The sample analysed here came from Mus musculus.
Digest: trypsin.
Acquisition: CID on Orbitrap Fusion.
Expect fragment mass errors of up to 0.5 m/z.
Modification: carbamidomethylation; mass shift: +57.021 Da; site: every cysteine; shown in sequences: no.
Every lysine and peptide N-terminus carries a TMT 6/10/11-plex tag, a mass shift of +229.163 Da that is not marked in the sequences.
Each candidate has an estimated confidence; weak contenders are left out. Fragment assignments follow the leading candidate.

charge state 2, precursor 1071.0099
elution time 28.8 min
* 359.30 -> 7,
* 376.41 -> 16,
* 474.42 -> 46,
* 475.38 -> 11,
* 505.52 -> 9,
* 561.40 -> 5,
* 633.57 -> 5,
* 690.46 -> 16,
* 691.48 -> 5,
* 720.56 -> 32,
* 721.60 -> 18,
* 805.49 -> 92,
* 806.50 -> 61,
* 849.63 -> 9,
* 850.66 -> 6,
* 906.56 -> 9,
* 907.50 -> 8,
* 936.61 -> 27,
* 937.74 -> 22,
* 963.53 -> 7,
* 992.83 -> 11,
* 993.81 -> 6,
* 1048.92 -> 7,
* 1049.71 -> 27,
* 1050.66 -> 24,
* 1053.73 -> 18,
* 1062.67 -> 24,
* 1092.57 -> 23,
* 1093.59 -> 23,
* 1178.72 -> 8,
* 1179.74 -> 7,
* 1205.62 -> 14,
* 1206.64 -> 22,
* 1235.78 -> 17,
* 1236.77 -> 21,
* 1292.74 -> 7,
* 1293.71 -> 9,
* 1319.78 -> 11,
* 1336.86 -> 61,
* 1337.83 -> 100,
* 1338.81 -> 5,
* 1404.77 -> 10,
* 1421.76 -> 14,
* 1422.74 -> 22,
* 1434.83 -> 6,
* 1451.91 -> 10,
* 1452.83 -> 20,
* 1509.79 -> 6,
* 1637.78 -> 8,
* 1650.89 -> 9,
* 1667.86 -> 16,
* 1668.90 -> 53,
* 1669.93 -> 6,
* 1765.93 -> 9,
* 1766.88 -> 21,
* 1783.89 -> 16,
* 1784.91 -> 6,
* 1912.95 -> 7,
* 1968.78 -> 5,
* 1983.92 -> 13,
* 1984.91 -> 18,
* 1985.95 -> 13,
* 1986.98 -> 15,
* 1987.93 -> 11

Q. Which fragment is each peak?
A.
376.41  y1 +K
505.52  y2 +E
633.57  y3 +Q
720.56  y4 +S
849.63  y5 +E
936.61  y6 +S
1049.71  y7 +L
1178.72  y8 +E
1235.78  y9 +G
1336.86  y10 +T
1451.91  y11 +D
1667.86  y13 +SE
359.30  b1 +E
474.42  b2 +D
561.40  b3 +S
690.46  b4 +E
805.49  b5 +D
906.56  b6 +T
963.53  b7 +G
1092.57  b8 +E
1205.62  b9 +L
1292.74  b10 +S
1421.76  b11 +E
1765.93  b14 +SQE
1319.78  y10-NH3
1434.83  y11-NH3
1650.89  y13-NH3
475.38  b2 isotope
691.48  b4 isotope
721.60  y4 isotope
806.50  b5 isotope
850.66  y5 isotope
1179.74  y8 isotope

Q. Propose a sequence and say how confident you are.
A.
1. EDSEDTGELSESQEK, probability 99%

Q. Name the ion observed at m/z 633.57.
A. What appears at m/z 633.57 is y3, namely the last 3 residues (QEK), charge 1+.